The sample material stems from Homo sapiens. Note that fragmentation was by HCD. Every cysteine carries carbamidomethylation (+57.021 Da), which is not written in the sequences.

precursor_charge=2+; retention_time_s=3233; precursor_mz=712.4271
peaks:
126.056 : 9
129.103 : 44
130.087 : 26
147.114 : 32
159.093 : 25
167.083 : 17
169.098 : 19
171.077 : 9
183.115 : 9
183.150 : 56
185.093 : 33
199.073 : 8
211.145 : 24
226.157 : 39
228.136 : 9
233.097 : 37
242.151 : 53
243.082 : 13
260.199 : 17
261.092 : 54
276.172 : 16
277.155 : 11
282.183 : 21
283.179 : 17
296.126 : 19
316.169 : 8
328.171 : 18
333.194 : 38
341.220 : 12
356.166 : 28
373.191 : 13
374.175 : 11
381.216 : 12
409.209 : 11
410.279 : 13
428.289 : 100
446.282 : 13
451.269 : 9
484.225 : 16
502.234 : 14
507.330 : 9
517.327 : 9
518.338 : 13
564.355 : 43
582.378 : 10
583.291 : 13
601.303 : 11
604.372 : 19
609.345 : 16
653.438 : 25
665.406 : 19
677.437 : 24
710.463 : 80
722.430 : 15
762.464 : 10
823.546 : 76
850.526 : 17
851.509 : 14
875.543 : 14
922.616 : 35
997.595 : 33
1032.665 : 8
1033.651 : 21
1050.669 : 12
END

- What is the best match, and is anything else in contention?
  EMIQVLGPKPALK [very strong]

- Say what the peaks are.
  129.103 = y1-H2O | 130.087 = y1-NH3 | 147.114 = y1 | 169.098 = internal PA | 226.157 = internal PK | 228.136 = internal QV | 233.097 = a2 | 242.151 = internal IQ | 243.082 = b2-H2O | 260.199 = y2 | 261.092 = b2 | 282.183 = internal PAL | 283.179 = internal GPK | 341.220 = internal IQV | 356.166 = b3-H2O | 373.191 = internal MIQ | 374.175 = b3 | 410.279 = y4-H2O | 428.289 = y4 | 484.225 = b4-H2O | 502.234 = b4 | 507.330 = internal PKPAL | 517.327 = y10-NH3 2+ | 582.378 = y11 2+ | 583.291 = b5-H2O | 601.303 = b5 | 653.438 = y6 | 710.463 = y7 | 823.546 = y8 | 922.616 = y9 | 1033.651 = y10-NH3 | 1050.669 = y10

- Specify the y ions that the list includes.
  y1, y2, y4, y6, y7, y8, y9, y10 and y11.

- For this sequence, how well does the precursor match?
  Using the theoretical m/z of 712.4207, one obtains an error of +9.0 ppm.

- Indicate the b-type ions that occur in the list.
  b2, b3, b4 and b5.